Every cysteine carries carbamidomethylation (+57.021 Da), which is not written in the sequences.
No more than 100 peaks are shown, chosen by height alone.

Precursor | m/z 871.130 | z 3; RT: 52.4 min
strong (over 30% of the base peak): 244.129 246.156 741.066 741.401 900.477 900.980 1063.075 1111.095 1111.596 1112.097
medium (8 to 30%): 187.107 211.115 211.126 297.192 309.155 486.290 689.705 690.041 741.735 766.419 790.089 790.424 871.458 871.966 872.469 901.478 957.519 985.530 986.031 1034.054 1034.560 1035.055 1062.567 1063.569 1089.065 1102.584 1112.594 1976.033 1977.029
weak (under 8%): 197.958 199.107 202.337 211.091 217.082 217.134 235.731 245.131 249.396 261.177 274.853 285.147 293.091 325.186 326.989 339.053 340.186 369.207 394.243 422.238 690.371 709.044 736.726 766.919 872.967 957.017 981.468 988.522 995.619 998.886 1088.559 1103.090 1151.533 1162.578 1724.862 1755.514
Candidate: not identified

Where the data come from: This sample is of Homo sapiens origin. The digesting enzyme was trypsin. Fragmentation was carried out by HCD, with Q Exactive HF as the instrument.